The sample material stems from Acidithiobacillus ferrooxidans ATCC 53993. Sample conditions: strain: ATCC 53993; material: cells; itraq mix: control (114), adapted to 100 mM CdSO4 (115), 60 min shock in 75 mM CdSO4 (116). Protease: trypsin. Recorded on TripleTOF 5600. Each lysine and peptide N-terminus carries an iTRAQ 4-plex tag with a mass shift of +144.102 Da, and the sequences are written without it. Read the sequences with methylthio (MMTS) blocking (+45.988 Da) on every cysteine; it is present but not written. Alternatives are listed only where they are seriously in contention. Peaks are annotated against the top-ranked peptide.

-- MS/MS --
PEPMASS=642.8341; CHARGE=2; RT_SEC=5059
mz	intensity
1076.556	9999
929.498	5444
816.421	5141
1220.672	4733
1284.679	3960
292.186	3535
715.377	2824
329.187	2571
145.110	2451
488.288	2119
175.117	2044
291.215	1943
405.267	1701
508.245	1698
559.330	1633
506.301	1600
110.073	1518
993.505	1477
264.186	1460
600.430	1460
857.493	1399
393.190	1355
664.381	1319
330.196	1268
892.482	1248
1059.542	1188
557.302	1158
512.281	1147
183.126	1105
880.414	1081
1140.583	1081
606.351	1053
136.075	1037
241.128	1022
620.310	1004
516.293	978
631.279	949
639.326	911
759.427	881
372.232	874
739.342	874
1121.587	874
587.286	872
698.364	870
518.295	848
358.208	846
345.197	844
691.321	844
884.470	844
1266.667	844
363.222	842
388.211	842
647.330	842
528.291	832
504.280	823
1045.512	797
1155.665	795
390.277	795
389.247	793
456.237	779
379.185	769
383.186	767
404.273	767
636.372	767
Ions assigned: 175.117 = y1 +R, 393.190 = y3 +AM[Oxidation], 880.414 = y8, 993.505 = y9 +L, 405.267 = b2 +FL, 506.301 = b3 +T, 664.381 = b5 +AS, 892.482 = b7 +LD, 557.302 = y5-CH4SO, 691.321 = y6-NH3, 816.421 = y8-CH4SO, 929.498 = y9-CH4SO, 488.288 = b3-H2O, 559.330 = b4-H2O, 264.186 = a1, 145.110 = tag ion
Proposed peptide: FLTASLDAM[Oxidation]R
Est. probability: 50%
Alternative assignments: FLTASIDAM[Oxidation]R, probability 50%
Mass alone cannot separate the I and L versions.
Precursor neutral mass: 1283.654 Da